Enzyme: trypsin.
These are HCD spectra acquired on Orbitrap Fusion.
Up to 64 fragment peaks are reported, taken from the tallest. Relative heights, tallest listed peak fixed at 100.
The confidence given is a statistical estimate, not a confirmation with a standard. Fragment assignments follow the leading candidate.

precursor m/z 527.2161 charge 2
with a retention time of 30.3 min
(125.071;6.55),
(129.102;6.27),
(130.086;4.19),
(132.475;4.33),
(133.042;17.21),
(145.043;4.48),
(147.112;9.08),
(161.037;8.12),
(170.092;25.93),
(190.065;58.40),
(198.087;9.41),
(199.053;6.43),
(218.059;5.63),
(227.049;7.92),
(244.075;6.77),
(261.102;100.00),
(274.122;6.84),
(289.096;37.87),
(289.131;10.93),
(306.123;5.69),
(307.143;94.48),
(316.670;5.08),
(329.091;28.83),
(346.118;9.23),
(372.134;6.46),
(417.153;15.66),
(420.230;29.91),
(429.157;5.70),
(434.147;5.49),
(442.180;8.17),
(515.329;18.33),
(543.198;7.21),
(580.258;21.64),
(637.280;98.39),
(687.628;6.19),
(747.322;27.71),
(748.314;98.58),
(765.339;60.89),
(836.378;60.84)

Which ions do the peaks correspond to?
y1 +K	147.112
y2 +C(cam)	307.143
y3 +I	420.230
y4 +C(cam)	580.258
y5 +G	637.280
y6 +Q	765.339
y7 +A	836.378
b1 +(cam)-C(cam)	218.059
b2 +A	289.096
b3 +Q	417.153
y1-18	129.102
y1-17	130.086
y2-18	289.131
y6-17	748.314
a1	190.065
a2	261.102
C(cam)I internal	274.122
QGC(cam) internal	346.118
imm(C(cam))	133.042

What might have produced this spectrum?
(cam)-C(cam)AQGC(cam)IC(cam)K
Conf.: very likely, 90%